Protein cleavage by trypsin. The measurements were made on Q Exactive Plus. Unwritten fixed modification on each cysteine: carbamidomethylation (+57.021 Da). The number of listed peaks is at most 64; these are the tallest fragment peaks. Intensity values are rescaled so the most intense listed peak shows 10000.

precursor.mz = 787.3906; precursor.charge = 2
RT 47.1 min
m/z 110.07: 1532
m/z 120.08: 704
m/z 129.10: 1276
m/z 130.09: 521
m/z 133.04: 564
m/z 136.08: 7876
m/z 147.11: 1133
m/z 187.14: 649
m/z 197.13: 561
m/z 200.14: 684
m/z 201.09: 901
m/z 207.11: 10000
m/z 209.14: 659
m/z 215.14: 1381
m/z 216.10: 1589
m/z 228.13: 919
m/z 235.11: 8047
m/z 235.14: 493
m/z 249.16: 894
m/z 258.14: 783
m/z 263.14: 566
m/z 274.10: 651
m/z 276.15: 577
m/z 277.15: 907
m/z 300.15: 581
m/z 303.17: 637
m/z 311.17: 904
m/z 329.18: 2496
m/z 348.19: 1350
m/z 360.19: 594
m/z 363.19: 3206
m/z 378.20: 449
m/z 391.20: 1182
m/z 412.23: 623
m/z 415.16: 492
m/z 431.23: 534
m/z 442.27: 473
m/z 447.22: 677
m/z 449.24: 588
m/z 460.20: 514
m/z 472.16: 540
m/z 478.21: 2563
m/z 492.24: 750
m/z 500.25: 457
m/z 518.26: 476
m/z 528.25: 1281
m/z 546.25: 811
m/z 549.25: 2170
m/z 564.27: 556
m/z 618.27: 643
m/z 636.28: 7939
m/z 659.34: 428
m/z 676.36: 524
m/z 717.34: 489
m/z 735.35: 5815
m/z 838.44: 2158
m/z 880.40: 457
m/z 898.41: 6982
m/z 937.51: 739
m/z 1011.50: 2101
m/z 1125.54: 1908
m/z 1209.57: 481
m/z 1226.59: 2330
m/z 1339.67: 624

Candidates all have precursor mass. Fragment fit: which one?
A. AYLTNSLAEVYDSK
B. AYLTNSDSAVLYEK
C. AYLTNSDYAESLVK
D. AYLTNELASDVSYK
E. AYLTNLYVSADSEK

Answer: E
The counts of b and y ions that match are 8 for A, 9 for B, 8 for C, 8 for D and 16 for E.

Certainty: confident
Peak identities:
147.11: y1
276.15: y2
363.19: y3
478.21: y4
549.25: y5
636.28: y6
735.35: y7
898.41: y8
1011.50: y9
1125.54: y10
1226.59: y11
1339.67: y12
235.11: b2
348.19: b3
449.24: b4
676.36: b6
129.10: y1-H2O
130.09: y1-NH3
258.14: y2-H2O
460.20: y4-H2O
618.27: y6-H2O
717.34: y7-H2O
880.40: y8-H2O
1209.57: y11-NH3
431.23: b4-H2O
546.25: b5-NH3
659.34: b6-NH3
207.11: a2
187.14: internal LT-CO
197.13: internal LT-H2O
200.14: internal NL-CO
215.14: internal LT
216.10: internal TN
228.13: internal NL
249.16: internal YL-CO
263.14: internal YV
274.10: internal SAD
277.15: internal YL
311.17: internal LTN-H2O
329.18: internal LTN
360.19: internal YLT-H2O
378.20: internal YLT
391.20: internal NLY
442.27: internal LTNL
492.24: internal YLTN
136.08: Y immonium